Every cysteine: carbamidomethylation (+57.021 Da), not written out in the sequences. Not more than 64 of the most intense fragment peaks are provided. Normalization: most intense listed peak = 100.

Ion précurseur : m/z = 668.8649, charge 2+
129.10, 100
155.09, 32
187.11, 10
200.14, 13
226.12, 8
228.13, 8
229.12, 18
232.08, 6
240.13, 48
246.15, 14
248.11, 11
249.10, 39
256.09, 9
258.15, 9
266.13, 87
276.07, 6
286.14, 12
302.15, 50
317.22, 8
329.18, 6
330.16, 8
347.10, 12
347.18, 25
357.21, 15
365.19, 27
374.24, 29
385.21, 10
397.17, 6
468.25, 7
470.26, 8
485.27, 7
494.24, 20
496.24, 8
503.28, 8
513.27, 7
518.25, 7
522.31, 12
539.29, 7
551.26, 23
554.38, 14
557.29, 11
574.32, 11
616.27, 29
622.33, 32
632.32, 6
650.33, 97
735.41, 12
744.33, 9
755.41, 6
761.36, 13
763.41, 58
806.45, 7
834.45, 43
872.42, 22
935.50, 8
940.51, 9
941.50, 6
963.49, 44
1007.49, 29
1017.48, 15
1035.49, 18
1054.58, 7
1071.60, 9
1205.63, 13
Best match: HQVEGVIAEKNL (prob. 99%)
Elemental formula: C58H97N17O19
Calculated monoisotopic mass: 1335.7147 Da
Precursor error: +0.4 ppm
Matched intensity: 61%
Bond coverage: 10 of 11
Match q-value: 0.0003
Protein match: phenylalanine--tRNA ligase (fars-1, Q9GYS8)
Protein positions: 426-437
Taxon: Caenorhabditis elegans
Observed mass: 1335.715 Da
Peak annotations:
mz,ion
650.33,b6
266.13,b2
763.41,b7
240.13,internal-EK-H2O
963.49,b9
834.45,b8
249.10,b2-NH3
622.33,a6
374.24,y3
365.19,b3
347.18,b3-H2O
551.26,b5
494.24,b4
229.12,y2-NH3
357.21,y3-NH3
246.15,y2
1205.63,b11
286.14,internal-VEG
735.41,a7
248.11,b2-H2O
557.29,y5-NH3
574.32,y5
385.21,internal-VEGV
258.15,internal-EK
1071.60,y10
503.28,y4
935.50,a9
228.13,y2-H2O
1054.58,y10-NH3
485.27,y4-H2O
806.45,a8
632.32,b6-H2O
329.18,internal-AEK

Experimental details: Organism of origin: Caenorhabditis elegans. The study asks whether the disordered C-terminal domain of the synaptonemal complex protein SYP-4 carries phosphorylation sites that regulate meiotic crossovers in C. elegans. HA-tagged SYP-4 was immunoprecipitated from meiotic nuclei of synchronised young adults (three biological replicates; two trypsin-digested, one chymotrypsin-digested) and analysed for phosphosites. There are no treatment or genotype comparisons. The sample: strain: syp-4::ha(ie29); gfp::cosa-1(meIs8); genotype: HA-tagged SYP-4, GFP-tagged COSA-1; material: meiotic nuclei from germline; time: young adult (48 hours after L1); medium: peptone-enriched nematode growth medium with E. coli OP50; treatment: bait: anti-HA antibody (SYP-4::HA); extract: anti-HA immunoprecipitation, in-gel digestion. Protein cleavage by chymotrypsin.